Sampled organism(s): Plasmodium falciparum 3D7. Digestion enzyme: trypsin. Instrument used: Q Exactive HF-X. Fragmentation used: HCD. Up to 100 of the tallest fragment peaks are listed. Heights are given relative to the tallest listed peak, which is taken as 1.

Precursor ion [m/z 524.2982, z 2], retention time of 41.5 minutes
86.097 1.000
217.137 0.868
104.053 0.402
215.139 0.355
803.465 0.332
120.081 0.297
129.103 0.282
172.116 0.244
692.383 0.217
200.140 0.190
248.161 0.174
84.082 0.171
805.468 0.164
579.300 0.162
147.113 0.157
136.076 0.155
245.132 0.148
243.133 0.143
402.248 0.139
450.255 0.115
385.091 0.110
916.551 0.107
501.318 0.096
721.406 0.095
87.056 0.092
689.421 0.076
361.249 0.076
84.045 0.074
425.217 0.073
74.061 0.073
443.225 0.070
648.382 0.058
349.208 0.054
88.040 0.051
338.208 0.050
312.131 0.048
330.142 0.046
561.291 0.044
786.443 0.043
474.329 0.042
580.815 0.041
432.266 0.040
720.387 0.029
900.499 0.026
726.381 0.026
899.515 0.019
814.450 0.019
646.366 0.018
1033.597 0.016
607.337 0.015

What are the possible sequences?
MLNNTLITK (99%)

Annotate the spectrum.
86.097: immonium L/I, 217.137: a2, 104.053: immonium M, 215.139: int TL, 803.465: y7, 129.103: y1-H2O, 248.161: y2, 84.082: immonium K-NH3, 147.113: y1, 245.132: b2, 916.551: y8, 87.056: immonium N, 689.421: y6, 361.249: y3, 74.061: immonium T, 443.225: int LNNT, 312.131: int NNT-H2O, 330.142: int NNT, 786.443: y7-NH3, 474.329: y4, 899.515: y8-NH3